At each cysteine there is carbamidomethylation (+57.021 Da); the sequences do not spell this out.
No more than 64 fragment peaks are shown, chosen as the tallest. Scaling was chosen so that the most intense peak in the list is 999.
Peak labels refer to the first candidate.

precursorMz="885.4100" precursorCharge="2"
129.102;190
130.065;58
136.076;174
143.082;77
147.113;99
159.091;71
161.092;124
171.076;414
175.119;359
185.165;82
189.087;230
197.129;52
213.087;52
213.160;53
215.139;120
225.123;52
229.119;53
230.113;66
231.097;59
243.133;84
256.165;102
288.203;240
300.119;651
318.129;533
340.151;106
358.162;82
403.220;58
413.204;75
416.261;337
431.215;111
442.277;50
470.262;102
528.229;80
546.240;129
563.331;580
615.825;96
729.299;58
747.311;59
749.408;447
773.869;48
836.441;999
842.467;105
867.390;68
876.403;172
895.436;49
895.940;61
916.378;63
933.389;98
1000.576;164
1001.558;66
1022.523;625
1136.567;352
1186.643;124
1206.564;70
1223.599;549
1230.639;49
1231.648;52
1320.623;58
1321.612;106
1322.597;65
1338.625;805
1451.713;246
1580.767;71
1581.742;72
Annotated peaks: 175.119 is y1 +R, 288.203 is y2 +L, 416.261 is y3 +Q, 563.331 is y4 +F, 749.408 is y5 +W, 836.441 is y6 +S, 1022.523 is y7 +W, 1136.567 is y8 +N, 1223.599 is y9 +S, 1338.625 is y10 +D, 1451.713 is y11 +L, 1580.767 is y12 +E, 189.087 is b2 +ST, 318.129 is b3 +E, 431.215 is b4 +L, 546.240 is b5 +D, 747.311 is b7 +SN, 933.389 is b8 +W, 1206.564 is y9-17, 1320.623 is y10-18, 1321.612 is y10-17, 171.076 is b2-18, 300.119 is b3-18, 413.204 is b4-18, 528.229 is b5-18, 729.299 is b7-18, 916.378 is b8-17, 161.092 is a2, 403.220 is a4, 876.403 is precursor-17(2+), 213.087 is int TE-18, 215.139 is int EL-28, 225.123 is int EL-18, 229.119 is int LD, 231.097 is int TE, 243.133 is int EL, 340.151 is int ELD-18, 358.162 is int ELD, 159.091 is imm(W)
Potential peptides: {"STELDSNWSWFQLR via the M+1 peak": "probable"}
Formula: C80H113N21O25
Calculated mass: 1767.8216 Da
Explained intensity: 82%
Bond coverage: 12 of 13
Organism: Homo sapiens
Observed mass: 1768.805 Da (M+1 peak)
Order taken from the database: S1-T2

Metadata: The analysed material came from Homo sapiens. Conditions of this sample: material: glioblastoma cell line cells. Fragmentation: HCD.